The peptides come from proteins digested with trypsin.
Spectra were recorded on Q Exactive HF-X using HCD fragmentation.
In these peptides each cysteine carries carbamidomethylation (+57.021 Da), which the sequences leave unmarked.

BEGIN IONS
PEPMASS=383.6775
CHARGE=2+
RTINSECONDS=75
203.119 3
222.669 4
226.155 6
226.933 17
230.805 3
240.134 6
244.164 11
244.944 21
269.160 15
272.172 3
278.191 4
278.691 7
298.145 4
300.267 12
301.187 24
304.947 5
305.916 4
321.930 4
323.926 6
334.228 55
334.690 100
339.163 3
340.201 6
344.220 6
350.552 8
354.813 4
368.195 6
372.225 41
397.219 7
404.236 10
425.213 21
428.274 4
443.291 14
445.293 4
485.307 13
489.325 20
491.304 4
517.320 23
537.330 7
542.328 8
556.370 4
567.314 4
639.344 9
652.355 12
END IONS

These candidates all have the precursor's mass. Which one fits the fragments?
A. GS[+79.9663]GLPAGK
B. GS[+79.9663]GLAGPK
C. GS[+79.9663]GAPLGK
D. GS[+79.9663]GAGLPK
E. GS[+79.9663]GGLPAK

GS[+79.9663]GLAGPK, candidate B.

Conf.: very high
Labelled peaks: 334.690 [precursor-H3PO4++], 372.225 [y4], 301.187 [y3], 425.213 [b6-H3PO4], 485.307 [y5], 244.164 [y2], 542.328 [y6], 226.155 [y2-H2O], 368.195 [b5-H3PO4]